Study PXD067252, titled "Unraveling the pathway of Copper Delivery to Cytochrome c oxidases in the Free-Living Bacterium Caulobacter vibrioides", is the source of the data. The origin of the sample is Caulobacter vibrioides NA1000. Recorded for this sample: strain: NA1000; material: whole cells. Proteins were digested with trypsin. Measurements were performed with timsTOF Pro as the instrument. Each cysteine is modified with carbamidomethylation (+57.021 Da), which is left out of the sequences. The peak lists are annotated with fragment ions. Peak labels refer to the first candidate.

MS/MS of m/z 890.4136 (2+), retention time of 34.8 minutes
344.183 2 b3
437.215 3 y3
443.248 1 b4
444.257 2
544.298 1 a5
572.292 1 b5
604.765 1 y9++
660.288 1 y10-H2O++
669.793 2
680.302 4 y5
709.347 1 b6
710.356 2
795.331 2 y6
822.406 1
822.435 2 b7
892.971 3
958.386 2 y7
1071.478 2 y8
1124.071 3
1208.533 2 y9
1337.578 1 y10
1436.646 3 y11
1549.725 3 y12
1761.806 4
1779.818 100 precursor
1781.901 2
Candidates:
- TELVEHLYDQDFDR: 0.99
Mods: none | Mass error: +0.8 ppm | Bonds covered: 9 of 13 | From protein: Two-component response regulator (CCNA_02854, A0A0H3CBM5) | Location: 172-185 | Order not shown by the fragments: T1-E2, Q10-D11, F12-R14